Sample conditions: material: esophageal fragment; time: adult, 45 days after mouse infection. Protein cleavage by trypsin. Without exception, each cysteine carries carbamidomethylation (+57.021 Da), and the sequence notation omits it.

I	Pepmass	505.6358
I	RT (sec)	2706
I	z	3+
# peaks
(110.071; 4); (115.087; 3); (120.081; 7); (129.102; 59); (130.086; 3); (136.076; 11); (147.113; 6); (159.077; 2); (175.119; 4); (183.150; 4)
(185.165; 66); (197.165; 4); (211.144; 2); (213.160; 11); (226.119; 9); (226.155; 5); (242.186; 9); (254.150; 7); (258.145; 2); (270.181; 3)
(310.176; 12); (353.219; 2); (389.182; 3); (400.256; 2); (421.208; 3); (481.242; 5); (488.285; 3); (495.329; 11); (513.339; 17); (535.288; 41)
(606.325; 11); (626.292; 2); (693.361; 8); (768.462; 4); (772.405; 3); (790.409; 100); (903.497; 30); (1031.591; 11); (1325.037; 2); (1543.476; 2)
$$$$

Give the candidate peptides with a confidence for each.
LVGTIKLPSAPQYK
Probability: 99%
Runners-up: -

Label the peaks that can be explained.
129.102 y1-H2O, 130.086 y1-NH3, 136.076 imm. Y, 147.113 y1, 159.077 int. GT, 183.150 int. LP-CO, 185.165 a2, 211.144 int. LP, 213.160 b2, 226.119 int. PQ, 242.186 a3, 258.145 int. VGT, 270.181 b3, 310.176 y2, 353.219 b4-H2O, 389.182 int. PQY, 400.256 int. GTIK, 421.208 y3-NH3, 481.242 int. PSAPQ, 535.288 y4, 606.325 y5, 693.361 y6, 772.405 y7-H2O, 790.409 y7, 903.497 y8, 1031.591 y9

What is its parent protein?
transketolase (A0A5K4F1T0), residues 295 to 308 (other genes whose proteins hold it: 1).

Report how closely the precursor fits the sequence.
Using the theoretical m/z of 505.6362, one obtains an error of -0.8 ppm.

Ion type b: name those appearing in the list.
b2 and b3.